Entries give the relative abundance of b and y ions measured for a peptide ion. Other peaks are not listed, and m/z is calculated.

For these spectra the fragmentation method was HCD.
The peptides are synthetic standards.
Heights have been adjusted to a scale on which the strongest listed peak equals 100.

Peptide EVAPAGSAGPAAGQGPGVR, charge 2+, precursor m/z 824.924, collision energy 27
• 175.119 → 2 = y1;
• 229.118 → 4 = b2;
• 274.187 → 1 = y2;
• 300.155 → 2 = b3;
• 331.209 → 1 = y3;
• 397.208 → 1 = b4;
• 428.262 → 2 = y4;
• 468.245 → 1 = b5;
• 483.759 → 1 = y11^2+;
• 485.283 → 4 = y5;
• 519.278 → 1 = y12^2+;
• 525.267 → 2 = b6;
• 562.794 → 1 = y13^2+;
• 591.305 → 2 = y14^2+;
• 612.299 → 2 = b7;
• 613.342 → 1 = y6;
• 626.823 → 1 = y15^2+;
• 670.363 → 8 = y7;
• 675.350 → 100 = y16^2+;
• 683.336 → 3 = b8;
• 710.868 → 33 = y17^2+;
• 740.357 → 2 = b9;
• 741.400 → 4 = y8;
• 760.402 → 1 = y18^2+;
• 812.437 → 1 = y9;
• 908.447 → 1 = b11;
• 909.490 → 14 = y10;
• 966.512 → 19 = y11;
• 979.484 → 1 = b12;
• 1036.506 → 1 = b13;
• 1037.549 → 9 = y12;
• 1124.581 → 5 = y13;
• 1164.564 → 1 = b14;
• 1181.602 → 8 = y14;
• 1221.586 → 1 = b15;
• 1252.639 → 3 = y15;
• 1349.692 → 8 = y16;
• 1375.660 → 1 = b17;
• 1420.729 → 1 = y17;
• 1474.729 → 1 = b18

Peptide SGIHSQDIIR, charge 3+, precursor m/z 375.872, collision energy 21
• 145.061 → 9 = b2;
• 175.119 → 26 = y1;
• 288.203 → 73 = y2;
• 363.164 → 16 = b7^2+;
• 401.287 → 32 = y3;
• 434.735 → 28 = y7^2+;
• 491.277 → 38 = y8^2+;
• 519.788 → 100 = y9^2+;
• 725.321 → 37 = b7;
• 731.405 → 23 = y6

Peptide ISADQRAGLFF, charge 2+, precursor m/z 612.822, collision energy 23
• 166.086 → 33 = y1;
• 201.123 → 45 = b2;
• 272.160 → 2 = b3;
• 313.155 → 85 = y2;
• 387.187 → 11 = b4;
• 400.206 → 5 = b8^2+;
• 419.732 → 1 = y7^2+;
• 426.239 → 3 = y3;
• 456.749 → 20 = b9^2+;
• 477.246 → 1 = y8^2+;
• 483.260 → 3 = y4;
• 512.764 → 14 = y9^2+;
• 515.246 → 2 = b5;
• 530.283 → 39 = b10^2+;
• 554.297 → 6 = y5;
• 556.280 → 17 = y10^2+;
• 671.347 → 13 = b6;
• 710.398 → 13 = y6;
• 742.384 → 11 = b7;
• 799.406 → 23 = b8;
• 838.457 → 25 = y7;
• 912.490 → 100 = b9;
• 953.484 → 29 = y8;
• 1024.521 → 72 = y9;
• 1059.558 → 26 = b10;
• 1111.553 → 62 = y10

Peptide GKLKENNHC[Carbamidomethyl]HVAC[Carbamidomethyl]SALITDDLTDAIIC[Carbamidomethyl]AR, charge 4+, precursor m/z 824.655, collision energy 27
• 175.119 → 25 = y1;
• 406.187 → 38 = y3;
• 519.271 → 80 = y4;
• 632.355 → 54 = y5;
• 659.328 → 23 = b11^2+;
• 703.392 → 40 = y6;
• 755.356 → 53 = b20^3+;
• 793.051 → 15 = b21^3+;
• 795.414 → 11 = y14^2+;
• 818.419 → 77 = y7;
• 826.734 → 22 = b22^3+;
• 853.896 → 39 = b15^2+;
• 865.076 → 24 = b23^3+;
• 888.755 → 34 = b24^3+;
• 910.438 → 100 = b16^2+;
• 919.467 → 81 = y8;
• 966.980 → 48 = b17^2+;
• 1017.488 → 20 = b27^3+;
• 1017.504 → 20 = b18^2+;
• 1075.017 → 23 = b19^2+;
• 1132.531 → 50 = b20^2+;
• 1332.629 → 11 = b24^2+;
• 1363.652 → 18 = y12

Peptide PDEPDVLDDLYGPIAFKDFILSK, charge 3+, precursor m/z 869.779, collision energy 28
• 147.113 → 6 = y1;
• 213.087 → 63 = b2;
• 234.145 → 17 = y2;
• 342.130 → 100 = b3;
• 347.229 → 16 = y3;
• 534.808 → 7 = y9^2+;
• 554.209 → 11 = b5;
• 607.381 → 5 = y5;
• 639.876 → 30 = y11^2+;
• 653.278 → 20 = b6;
• 668.387 → 29 = y12^2+;
• 749.919 → 22 = y13^2+;
• 766.362 → 9 = b7;
• 806.461 → 12 = y14^2+;
• 850.503 → 14 = y7;
• 863.974 → 7 = y15^2+;
• 881.389 → 6 = b8;
• 921.488 → 27 = y16^2+;
• 978.030 → 40 = y17^2+;
• 996.416 → 15 = b9;
• 1068.609 → 49 = y9;
• 1085.078 → 11 = y19^2+;
• 1133.604 → 94 = y20^2+;
• 1198.125 → 11 = y21^2+;
• 1255.639 → 11 = y22^2+;
• 1278.746 → 12 = y11;
• 1335.767 → 17 = y12;
• 1498.830 → 5 = y13

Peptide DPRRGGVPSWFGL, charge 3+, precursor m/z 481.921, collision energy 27
• 132.102 → 54 = y1;
• 189.123 → 92 = y2;
• 336.192 → 13 = y3;
• 369.704 → 3 = b7^2+;
• 418.230 → 1 = b8^2+;
• 461.746 → 15 = b9^2+;
• 554.786 → 100 = b10^2+;
• 628.320 → 91 = b11^2+;
• 656.831 → 76 = b12^2+

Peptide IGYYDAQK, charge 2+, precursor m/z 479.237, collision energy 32
• 147.113 → 53 = y1;
• 171.113 → 30 = b2;
• 275.171 → 12 = y2;
• 334.176 → 7 = b3;
• 346.208 → 15 = y3;
• 461.235 → 17 = y4;
• 624.299 → 37 = y5;
• 787.362 → 29 = y6;
• 844.384 → 100 = y7

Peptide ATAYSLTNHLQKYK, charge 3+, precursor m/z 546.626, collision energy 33
• 147.113 → 38 = y1;
• 173.092 → 74 = b2;
• 244.129 → 7 = b3;
• 310.176 → 38 = y2;
• 408.740 → 4 = y6^2+;
• 438.271 → 14 = y3;
• 465.761 → 5 = y7^2+;
• 516.285 → 23 = y8^2+;
• 566.330 → 16 = y4;
• 572.827 → 26 = y9^2+;
• 616.343 → 100 = y10^2+;
• 679.414 → 15 = y5;
• 697.875 → 85 = y11^2+;
• 733.394 → 87 = y12^2+;
• 783.917 → 10 = y13^2+;
• 816.473 → 13 = y6;
• 930.516 → 16 = y7;
• 1031.563 → 15 = y8;
• 1144.647 → 3 = y9;
• 1231.679 → 10 = y10

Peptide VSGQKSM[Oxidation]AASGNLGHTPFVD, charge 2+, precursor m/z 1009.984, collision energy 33
• 187.108 → 28 = b2;
• 233.113 → 15 = y2;
• 244.129 → 3 = b3;
• 372.188 → 41 = b4;
• 380.182 → 12 = y3;
• 477.234 → 100 = y4;
• 500.283 → 15 = b5;
• 567.764 → 2 = b12^2+;
• 572.275 → 9 = y11^2+;
• 578.282 → 32 = y5;
• 587.315 → 23 = b6;
• 715.341 → 10 = y6;
• 721.346 → 23 = b15^2+;
• 734.350 → 9 = b7;
• 771.870 → 22 = b16^2+;
• 772.362 → 21 = y7;
• 805.387 → 7 = b8;
• 820.396 → 6 = b17^2+;
• 824.393 → 6 = y16^2+;
• 876.424 → 10 = b9;
• 885.446 → 10 = y8;
• 888.423 → 4 = y17^2+;
• 893.931 → 8 = b18^2+;
• 943.465 → 6 = b19^2+;
• 960.449 → 5 = y19^2+;
• 963.456 → 3 = b10;
• 1020.478 → 2 = b11;
• 1056.511 → 6 = y10;
• 1134.521 → 5 = b12;
• 1143.543 → 9 = y11;
• 1214.580 → 8 = y12;
• 1247.605 → 6 = b13;
• 1285.617 → 7 = y13;
• 1304.626 → 10 = b14;
• 1432.653 → 3 = y14;
• 1441.685 → 7 = b15;
• 1519.685 → 6 = y15;
• 1542.733 → 10 = b16